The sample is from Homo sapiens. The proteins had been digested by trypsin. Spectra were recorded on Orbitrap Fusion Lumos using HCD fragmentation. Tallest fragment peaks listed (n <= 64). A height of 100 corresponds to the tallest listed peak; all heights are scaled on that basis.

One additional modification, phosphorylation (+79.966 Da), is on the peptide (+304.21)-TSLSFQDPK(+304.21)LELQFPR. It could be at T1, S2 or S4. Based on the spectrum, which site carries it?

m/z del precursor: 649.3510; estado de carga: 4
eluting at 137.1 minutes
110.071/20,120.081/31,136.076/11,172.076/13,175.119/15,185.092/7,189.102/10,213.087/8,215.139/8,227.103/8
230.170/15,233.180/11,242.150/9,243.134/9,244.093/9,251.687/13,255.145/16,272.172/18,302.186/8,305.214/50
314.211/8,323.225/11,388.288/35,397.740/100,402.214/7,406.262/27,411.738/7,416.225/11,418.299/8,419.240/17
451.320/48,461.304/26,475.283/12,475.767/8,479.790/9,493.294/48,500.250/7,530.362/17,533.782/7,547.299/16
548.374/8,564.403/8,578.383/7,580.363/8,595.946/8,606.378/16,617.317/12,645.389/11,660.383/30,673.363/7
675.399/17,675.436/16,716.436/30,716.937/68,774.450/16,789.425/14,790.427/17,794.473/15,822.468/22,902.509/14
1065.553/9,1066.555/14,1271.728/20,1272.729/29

The modified residue is S4: (+304.21)-TSLS(+79.97)FQDPK(+304.21)LELQFPR. S4 fits b2 at 493.294 and b3 at 606.378; the alternative, S2, fails to. A modification at S4 accounts for b1 at 406.262, b2 at 493.294 and b3 at 606.378, whereas one at T1 does not.

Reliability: confident
Annotated peaks: 120.081 -> F immonium | 175.119 -> y1 | 255.145 -> y2-NH3 | 272.172 -> y2 | 305.214 -> intact tag | 402.214 -> y3-NH3 | 406.262 -> b1 | 419.240 -> y3 | 475.283 -> b2-H2O | 493.294 -> b2 | 547.299 -> y4 | 578.383 -> a3 | 606.378 -> b3 | 645.389 -> internal DPK(+304.21) | 660.383 -> y5 | 675.399 -> b4-H3PO4 | 675.436 -> internal K(+304.21)LE | 716.436 -> y9 2+ | 789.425 -> y6 | 822.468 -> b5-H3PO4 | 902.509 -> y7 | 1065.553 -> b7-H3PO4